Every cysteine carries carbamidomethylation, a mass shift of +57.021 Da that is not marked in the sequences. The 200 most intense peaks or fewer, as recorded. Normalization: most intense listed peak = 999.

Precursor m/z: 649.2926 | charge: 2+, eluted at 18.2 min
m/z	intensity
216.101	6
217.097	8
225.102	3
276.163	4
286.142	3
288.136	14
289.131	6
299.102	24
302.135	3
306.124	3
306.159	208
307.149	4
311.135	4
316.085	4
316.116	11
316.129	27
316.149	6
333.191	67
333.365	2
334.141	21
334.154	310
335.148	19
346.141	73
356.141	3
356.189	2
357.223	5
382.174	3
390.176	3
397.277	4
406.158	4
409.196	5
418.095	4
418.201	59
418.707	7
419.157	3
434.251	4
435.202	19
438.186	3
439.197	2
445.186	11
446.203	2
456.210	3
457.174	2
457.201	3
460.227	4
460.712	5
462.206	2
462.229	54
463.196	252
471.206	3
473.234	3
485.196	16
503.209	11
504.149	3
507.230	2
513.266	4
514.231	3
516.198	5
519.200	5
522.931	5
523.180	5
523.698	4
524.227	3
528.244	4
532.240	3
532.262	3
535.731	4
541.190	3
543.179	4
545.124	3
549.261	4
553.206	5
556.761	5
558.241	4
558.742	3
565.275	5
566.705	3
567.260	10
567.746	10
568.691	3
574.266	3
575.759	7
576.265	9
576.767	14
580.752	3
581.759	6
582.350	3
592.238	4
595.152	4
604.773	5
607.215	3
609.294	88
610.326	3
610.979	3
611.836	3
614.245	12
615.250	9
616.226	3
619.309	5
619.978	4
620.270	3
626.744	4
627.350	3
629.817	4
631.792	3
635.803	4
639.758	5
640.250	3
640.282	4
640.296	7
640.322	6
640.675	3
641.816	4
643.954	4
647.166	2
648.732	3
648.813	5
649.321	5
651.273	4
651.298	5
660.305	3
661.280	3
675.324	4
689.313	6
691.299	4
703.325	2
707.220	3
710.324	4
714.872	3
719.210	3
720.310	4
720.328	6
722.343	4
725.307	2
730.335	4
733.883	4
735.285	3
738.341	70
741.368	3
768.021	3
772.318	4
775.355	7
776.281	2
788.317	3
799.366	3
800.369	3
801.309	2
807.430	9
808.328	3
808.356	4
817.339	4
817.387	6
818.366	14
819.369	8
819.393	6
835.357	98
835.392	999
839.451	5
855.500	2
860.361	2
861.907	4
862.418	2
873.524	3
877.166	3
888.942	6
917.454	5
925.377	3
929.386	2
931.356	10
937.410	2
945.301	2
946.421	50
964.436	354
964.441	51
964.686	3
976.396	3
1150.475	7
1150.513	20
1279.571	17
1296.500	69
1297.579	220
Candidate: FWEPEFEGTR
ID confidence: secure
Formula: C61H80N14O18
Mass error: -5.3 ppm
Matched intensity: 75%
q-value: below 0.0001
Taxon: Akkermansia muciniphila
Measured neutral mass: 1296.571 Da
Matched peaks:
y2 276.163
a2 306.159
int. WE 316.129
y3 333.191
int. FEG 334.141
b2 334.154
int. EPE 356.141
int. EFE 406.158
y7-H2O(2+) 409.196
y7(2+) 418.201
a3 435.202
b3-H2O 445.186
y4 462.229
b3 463.196
int. EPEF 503.209
y9(2+) 575.759
y9(2+) isotope 576.265
y5 609.294
int. PEFEGT 661.280
y6-H2O 720.328
y6 738.341
y7-H2O 817.387
y7-NH3 818.366
y7-NH3 isotope 819.369
y7 835.392
y8-H2O 946.421
y8 964.436
y9 1150.513
precursor 1297.579

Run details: Species of origin: Akkermansia muciniphila ATCC BAA-835. Recorded for this sample: strain: ATCC BAA-835; treatment: monoculture; medium: BHI base medium; material: cell pellet; time: 24 h. For digestion, trypsin was used. Instrument: timsTOF Pro.